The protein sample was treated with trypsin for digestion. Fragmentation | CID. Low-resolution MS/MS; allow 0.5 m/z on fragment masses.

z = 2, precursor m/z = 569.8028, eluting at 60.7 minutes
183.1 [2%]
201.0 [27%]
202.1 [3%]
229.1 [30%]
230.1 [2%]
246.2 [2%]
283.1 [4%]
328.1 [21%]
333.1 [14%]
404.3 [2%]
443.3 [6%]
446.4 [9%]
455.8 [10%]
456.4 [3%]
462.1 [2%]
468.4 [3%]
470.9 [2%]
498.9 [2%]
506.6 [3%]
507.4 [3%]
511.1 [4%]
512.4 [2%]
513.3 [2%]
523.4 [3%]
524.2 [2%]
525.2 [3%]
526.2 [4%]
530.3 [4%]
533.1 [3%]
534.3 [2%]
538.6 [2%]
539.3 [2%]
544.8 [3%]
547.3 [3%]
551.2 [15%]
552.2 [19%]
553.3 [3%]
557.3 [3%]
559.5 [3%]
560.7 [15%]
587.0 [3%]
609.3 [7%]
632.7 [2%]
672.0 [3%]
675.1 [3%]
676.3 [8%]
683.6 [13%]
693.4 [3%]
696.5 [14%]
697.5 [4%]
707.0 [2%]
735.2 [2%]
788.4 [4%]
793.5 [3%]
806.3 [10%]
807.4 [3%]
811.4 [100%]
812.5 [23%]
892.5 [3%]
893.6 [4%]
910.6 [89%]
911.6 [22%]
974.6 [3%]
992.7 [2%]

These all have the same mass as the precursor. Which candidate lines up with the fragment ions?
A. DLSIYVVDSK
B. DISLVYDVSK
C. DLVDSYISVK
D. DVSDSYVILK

(C)
b and y ions matched in the spectrum: 6 for A, 7 for B, 17 for C and 2 for D.

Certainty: 99%
Explained peaks:
m/z 246.2: y2
m/z 333.1: y3
m/z 446.4: y4
m/z 609.3: y5
m/z 696.5: y6
m/z 811.4: y7
m/z 910.6: y8
m/z 455.8: y8^2+
m/z 229.1: b2
m/z 328.1: b3
m/z 443.3: b4
m/z 530.3: b5
m/z 693.4: b6
m/z 806.3: b7
m/z 992.7: b9
m/z 793.5: y7-18
m/z 892.5: y8-18
m/z 788.4: b7-18
m/z 974.6: b9-18
m/z 201.0: a2
m/z 560.7: prec-18^2+
m/z 697.5: y6 isotope
m/z 807.4: b7 isotope
m/z 812.5: y7 isotope
m/z 911.6: y8 isotope